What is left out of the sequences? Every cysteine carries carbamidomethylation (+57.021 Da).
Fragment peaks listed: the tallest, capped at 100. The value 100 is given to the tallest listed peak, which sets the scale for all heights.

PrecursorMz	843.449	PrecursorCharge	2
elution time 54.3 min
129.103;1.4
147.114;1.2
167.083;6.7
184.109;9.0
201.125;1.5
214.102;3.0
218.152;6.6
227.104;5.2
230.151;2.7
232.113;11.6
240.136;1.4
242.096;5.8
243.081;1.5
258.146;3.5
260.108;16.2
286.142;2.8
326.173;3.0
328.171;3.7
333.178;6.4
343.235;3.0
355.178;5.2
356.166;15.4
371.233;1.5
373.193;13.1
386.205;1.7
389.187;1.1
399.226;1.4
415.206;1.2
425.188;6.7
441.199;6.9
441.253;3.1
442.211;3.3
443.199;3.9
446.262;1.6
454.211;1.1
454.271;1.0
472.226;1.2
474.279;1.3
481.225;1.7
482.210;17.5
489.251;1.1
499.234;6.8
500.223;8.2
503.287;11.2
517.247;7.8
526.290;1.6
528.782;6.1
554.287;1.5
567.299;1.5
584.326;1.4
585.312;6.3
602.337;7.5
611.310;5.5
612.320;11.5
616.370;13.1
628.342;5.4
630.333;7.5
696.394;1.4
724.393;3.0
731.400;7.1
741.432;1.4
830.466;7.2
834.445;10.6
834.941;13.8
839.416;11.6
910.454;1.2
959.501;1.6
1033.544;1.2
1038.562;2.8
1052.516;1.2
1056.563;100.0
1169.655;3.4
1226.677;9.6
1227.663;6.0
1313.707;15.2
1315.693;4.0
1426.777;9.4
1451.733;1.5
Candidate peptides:
#1 QMLSGIPEVDLGIDAK [0.99]
Elemental formula: C73H124N18O25S
Theoretical neutral mass: 1684.8706 Da
Intensity explained: 80%
Cleavages seen: 14 of 15
Source protein: Splicing factor C9orf78 (C9orf78, Q9NZ63)
Interpreted peaks: y(1)-H2O = 129.103, y(1) = 147.114, y(2)-NH3 = 201.125, y(2) = 218.152, internal-PE = 227.104, a(2) = 232.113, internal-LSG-H2O = 240.136, b(2)-H2O = 242.096, b(2)-NH3 = 243.081, internal-LSG = 258.146, b(2) = 260.108, internal-DLG = 286.142, internal-PEV = 326.173, y(3) = 333.178, b(3)-H2O = 355.178, b(3)-NH3 = 356.166, internal-LSGI = 371.233, b(3) = 373.193, internal-MLSG = 389.187, internal-DLGI = 399.226, internal-PEVD = 441.199, b(4)-H2O = 442.211, b(4)-NH3 = 443.199, y(4) = 446.262, a(5) = 489.251, b(5)-H2O = 499.234, b(5)-NH3 = 500.223, y(5) = 503.287, b(5) = 517.247, y(10) 2+ = 528.782, internal-PEVDL = 554.287, a(6) = 602.337, internal-PEVDLG = 611.310, b(6)-H2O = 612.320, y(6) = 616.370, b(6) = 630.333, y(7) = 731.400, y(8) = 830.466, precursor-H2O 2+ = 834.445, precursor-NH3 2+ = 834.941, b(8)-NH3 = 839.416, y(9) = 959.501, y(10)-H2O = 1038.562, b(10)-H2O = 1052.516, y(10) = 1056.563, y(11) = 1169.655, y(12) = 1226.677, y(13) = 1313.707, y(14) = 1426.777, b(14)-NH3 = 1451.733

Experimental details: Organism(s): Homo sapiens. Acquired with HCD fragmentation.